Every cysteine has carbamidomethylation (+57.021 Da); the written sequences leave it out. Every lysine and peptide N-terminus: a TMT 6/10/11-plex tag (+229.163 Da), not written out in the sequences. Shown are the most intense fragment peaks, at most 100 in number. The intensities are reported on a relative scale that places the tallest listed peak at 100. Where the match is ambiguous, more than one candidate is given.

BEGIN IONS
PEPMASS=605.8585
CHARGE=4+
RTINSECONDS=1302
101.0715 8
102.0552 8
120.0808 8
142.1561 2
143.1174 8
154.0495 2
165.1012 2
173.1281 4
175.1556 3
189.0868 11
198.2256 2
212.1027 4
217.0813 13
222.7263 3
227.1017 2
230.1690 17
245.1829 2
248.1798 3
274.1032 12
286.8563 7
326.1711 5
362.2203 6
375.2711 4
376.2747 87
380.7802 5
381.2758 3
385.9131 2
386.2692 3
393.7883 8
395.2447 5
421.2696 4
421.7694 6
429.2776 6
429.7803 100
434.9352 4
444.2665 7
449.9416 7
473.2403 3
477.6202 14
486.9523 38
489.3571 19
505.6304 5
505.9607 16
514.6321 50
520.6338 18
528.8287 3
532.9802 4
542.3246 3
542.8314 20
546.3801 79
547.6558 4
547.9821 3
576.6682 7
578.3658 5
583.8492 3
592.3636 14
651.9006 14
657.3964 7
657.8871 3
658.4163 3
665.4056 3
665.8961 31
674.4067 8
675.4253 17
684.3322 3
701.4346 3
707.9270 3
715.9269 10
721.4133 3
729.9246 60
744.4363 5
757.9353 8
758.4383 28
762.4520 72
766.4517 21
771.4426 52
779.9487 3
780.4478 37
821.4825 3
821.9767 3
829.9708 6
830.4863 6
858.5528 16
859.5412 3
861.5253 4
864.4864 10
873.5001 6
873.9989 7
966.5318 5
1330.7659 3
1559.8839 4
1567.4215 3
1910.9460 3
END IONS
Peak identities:
mz,ion
376.2747,y1
489.3571,y2
245.1829,y2^2
546.3801,y3
675.4253,y4
762.4520,y5
861.5253,y6
386.2692,b1
858.5528,b3
429.7803,b3^2
286.8563,b3^3
542.8314,b5^2
362.2203,b5^3
592.3636,b6^2
395.2447,b6^3
665.8961,b7^2
444.2665,b7^3
729.9246,b8^2
486.9523,b8^3
1559.8839,b9
780.4478,b9^2
520.6338,b9^3
873.5001,b11^2
966.5318,b13^2
744.4363,y5-H2O
421.2696,b3-NH3^2
583.8492,b6-NH3^2
721.4133,b8-NH3^2
771.4426,b9-H2O^2
864.4864,b11-H2O^2
189.0868,int. SE-CO
217.0813,int. SE
227.1017,int. PE
274.1032,int. SEG
326.1711,int. PEV
473.2403,int. PEVF
101.0715,Q immonium
102.0552,E immonium
120.0808,F immonium
230.1690,cleaved tag
873.9989,b11^2 M+1
Candidates, best first:
1. RKDPEVFQTVSEGLK: confident
Formula: C100[13C]12H185N24[15N]3O31; Monoisotopic mass: 2419.4043 Da; Precursor mass error: +0.2 ppm; Backbone bonds with an ion: 12 of 14; Observed mass: 2419.405 Da; Residues the ladder does not order: K2-D3, P4-E5

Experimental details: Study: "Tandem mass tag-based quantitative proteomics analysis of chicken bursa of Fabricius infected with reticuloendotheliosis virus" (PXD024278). The sample analysed here came from Gallus gallus. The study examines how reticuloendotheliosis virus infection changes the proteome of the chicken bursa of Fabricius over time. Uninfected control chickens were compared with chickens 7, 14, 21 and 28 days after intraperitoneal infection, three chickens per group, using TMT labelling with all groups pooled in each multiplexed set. Sample details: strain: specific-pathogen-free chicken; material: bursa of Fabricius; fraction: 5. The enzyme used for digestion was trypsin. Fragmentation was carried out by HCD, with Q Exactive Plus as the instrument.